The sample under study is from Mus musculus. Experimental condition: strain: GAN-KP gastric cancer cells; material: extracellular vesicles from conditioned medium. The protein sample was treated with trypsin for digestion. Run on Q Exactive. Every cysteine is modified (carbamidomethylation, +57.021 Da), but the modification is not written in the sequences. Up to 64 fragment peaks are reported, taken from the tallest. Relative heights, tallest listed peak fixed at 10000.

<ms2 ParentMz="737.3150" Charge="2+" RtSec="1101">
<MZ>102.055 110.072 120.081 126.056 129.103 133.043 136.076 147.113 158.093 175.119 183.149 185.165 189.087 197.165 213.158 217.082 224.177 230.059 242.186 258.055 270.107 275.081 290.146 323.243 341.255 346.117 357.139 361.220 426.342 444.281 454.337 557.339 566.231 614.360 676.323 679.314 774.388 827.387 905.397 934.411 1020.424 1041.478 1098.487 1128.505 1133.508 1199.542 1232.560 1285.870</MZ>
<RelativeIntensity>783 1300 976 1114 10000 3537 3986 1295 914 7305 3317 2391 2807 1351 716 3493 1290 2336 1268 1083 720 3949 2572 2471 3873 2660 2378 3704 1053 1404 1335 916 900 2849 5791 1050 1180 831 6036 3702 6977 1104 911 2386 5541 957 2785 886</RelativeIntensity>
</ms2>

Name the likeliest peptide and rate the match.
CNASSQFLCSSGR (99%)

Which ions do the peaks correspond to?
y1 (175.119) | b2 (275.081) | a1 (133.043) | b3 (346.117) | y10 (1128.505) | y9 (1041.478) | b2-NH3 (258.055) | y6 (679.314) | imm F (120.081) | y11 (1199.542) | y1-NH3 (158.093) | y5 (566.231)